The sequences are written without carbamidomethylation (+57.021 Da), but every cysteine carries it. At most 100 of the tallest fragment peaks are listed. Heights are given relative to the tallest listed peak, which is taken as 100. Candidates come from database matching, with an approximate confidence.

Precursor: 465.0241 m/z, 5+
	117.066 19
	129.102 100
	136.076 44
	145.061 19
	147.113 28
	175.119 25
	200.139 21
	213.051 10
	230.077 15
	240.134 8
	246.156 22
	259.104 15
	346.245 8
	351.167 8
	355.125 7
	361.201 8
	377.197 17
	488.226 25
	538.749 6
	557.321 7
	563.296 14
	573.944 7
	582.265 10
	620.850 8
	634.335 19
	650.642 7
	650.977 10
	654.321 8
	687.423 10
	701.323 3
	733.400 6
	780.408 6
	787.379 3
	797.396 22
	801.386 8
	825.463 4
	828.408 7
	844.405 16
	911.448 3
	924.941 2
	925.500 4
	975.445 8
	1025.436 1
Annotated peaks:
y1: 175.119
y2: 246.156
y3: 377.197
y5: 563.296
y6: 634.335
y7: 797.396
y8: 925.500
y15^3+: 573.944
y16^2+: 924.941
y17^3+: 650.642
b2: 145.061
b3: 259.104
a2: 117.066
internal AK: 200.139
imm. Y: 136.076
y17^3+ 13C: 650.977
Top candidate: SGNLTEDDKHNNAKYAVSMAR (confidence 0.99)
Calculated mass: 2320.0866 Da | Cleavages seen: 12 of 20 | Source protein: Plastin-3 (PLS3, P13797) | Observed mass: 2320.084 Da | Residues whose order the peaks leave open: S1-G2, D7-A13, V17-S18

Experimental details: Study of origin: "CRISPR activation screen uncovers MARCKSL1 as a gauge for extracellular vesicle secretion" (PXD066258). The sample was taken from Homo sapiens. For digestion, trypsin was used. Fragmentation by HCD.